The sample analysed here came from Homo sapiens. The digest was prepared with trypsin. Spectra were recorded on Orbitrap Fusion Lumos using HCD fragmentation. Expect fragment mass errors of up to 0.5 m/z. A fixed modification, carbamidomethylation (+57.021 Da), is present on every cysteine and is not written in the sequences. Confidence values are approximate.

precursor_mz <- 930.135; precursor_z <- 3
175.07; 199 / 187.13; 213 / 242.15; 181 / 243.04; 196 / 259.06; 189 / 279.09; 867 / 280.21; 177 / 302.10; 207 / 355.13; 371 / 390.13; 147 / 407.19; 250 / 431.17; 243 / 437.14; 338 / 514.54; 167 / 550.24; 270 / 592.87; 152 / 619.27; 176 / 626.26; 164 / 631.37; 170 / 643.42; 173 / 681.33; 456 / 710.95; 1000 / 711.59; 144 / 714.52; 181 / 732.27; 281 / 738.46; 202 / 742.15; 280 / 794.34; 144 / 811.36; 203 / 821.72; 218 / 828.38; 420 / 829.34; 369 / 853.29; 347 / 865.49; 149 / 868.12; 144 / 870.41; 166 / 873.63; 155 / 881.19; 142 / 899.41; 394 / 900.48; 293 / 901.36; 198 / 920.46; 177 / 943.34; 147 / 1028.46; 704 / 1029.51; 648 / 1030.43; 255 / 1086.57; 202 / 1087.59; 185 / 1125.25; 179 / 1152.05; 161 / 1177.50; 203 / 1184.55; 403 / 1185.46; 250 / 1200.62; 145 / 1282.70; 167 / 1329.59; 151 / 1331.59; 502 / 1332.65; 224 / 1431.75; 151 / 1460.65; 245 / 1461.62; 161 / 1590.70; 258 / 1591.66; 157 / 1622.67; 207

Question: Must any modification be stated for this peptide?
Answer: Yes, list formylation on K14.

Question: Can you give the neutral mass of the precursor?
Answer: M = (m/z − 1.00728) × 3 = 2787.383 Da.

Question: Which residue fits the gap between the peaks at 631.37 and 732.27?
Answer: Subtraction gives 100.90, which matches the residue mass of threonine (T) (101.05).

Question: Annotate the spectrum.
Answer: 1028.46 (y8); 1331.59 (y10); 681.33 (y5); 828.38 (y6); 1184.55 (y9); 899.41 (y7); 355.13 (b3); 437.14 (y3); 900.48 (y7 isotope); 732.27 (b6); 550.24 (y4); 1185.46 (y9 isotope); 1460.65 (y11); 1332.65 (y10 isotope); 811.36 (y6-NH3 or b7-H2O); 1086.57 (b9); 175.07 (y1); 242.15 (b2); 631.37 (b5); 1461.62 (y11 isotope); 592.87 (y9^2+); 794.34 (b13-NH3^2+ or b13-H2O^2+); 881.19 (b14^2+)

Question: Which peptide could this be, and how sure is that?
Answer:
  IKIEFTPEQIEEFK[Formyl]EAFMLFDR (0.90)

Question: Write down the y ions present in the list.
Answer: y1, y3, y4, y5, y6, y7, y8, y9, y10 and y11.